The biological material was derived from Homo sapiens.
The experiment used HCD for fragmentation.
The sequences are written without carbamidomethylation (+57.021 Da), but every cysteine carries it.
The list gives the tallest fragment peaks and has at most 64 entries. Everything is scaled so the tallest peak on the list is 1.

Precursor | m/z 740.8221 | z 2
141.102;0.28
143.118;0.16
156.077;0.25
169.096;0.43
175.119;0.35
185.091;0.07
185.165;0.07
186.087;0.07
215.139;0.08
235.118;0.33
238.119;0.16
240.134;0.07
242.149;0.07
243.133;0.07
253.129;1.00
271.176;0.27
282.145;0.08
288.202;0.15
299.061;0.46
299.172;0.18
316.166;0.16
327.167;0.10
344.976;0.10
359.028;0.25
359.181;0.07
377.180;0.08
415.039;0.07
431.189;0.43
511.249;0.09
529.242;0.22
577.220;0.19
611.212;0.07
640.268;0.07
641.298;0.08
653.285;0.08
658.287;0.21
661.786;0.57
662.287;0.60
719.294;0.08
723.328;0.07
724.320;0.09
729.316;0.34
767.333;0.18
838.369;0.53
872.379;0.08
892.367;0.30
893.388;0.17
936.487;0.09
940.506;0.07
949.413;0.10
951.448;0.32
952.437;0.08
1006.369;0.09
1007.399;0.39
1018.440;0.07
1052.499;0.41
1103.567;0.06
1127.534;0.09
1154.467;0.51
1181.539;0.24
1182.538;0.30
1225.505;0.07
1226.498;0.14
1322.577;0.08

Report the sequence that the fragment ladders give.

In neutral form, the 2+ precursor at m/z 740.8221 has a mass of 1479.630 Da.

Reading the y ions from the C-terminus, with water plus a proton (19.018) as the start:
y1 156.077: +137.059 = H
y2 253.129: +97.052 = P
y4 529.242: +276.113 = a gap that could be E + F
y5 658.287: +129.045 = E
y6 729.316: +71.029 = A
y7 892.367: +163.051 = Y
y8 1007.399: +115.032 = D
y9 1154.467: +147.068 = F
y10 1225.505: +71.038 = A
y11 1322.577: +97.072 = P
Remaining mass between the last y ion and MH+: 158.06 = a gap that could be A + S, or G + T

These singly charged ions give only part of the sequence: <158.06>PAFDYAE<276.113>PH.

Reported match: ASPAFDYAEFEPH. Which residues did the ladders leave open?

AS weighs 158.069, for the gap of 158.06.
FE weighs 276.111, for the gap of 276.113.
Peptide mass: 1479.631 Da (calculated).

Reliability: 0.99
Labelled peaks: y1+ = 156.077; y2+ = 253.129; y4+ = 529.242; y5+ = 658.287; y6+ = 729.316; y7+ = 892.367; y8+ = 1007.399; y9+ = 1154.467; y10+ = 1225.505; y11+ = 1322.577; y11++ = 661.786; b4+ = 327.167; y2-H2O+ = 235.118; y5-H2O+ = 640.268; b3-H2O+ = 238.119; a4+ = 299.172; int. PAF = 316.166; int. PAFD = 431.189; y11++ isotope = 662.287